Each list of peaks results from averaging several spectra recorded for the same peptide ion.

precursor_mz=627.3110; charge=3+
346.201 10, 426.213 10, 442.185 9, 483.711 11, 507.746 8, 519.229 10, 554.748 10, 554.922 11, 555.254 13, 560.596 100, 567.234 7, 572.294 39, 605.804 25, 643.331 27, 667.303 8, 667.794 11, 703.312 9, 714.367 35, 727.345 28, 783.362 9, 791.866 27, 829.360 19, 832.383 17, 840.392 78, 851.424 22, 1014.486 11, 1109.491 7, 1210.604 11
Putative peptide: TVPENEPVYHAAPEAQK
Reliability: high, 99%
Backbone bonds with an ion: 10 of 16 | Stretches of unproven order: T1-V2, N5-E6, P7-V8, P13-E14, A15-K17
Explained peaks: 346.201 is y3, 426.213 is y8^2, 507.746 is y9^2, 560.596 is y15^3, 567.234 is int PENEP, 572.294 is y5, 605.804 is y11^2, 643.331 is y6, 714.367 is y7, 727.345 is y13^2, 791.866 is y14^2, 840.392 is y15^2, 851.424 is y8, 1014.486 is y9, 1210.604 is y11

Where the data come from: Species: Zea mays. Fragment ions were generated by CID.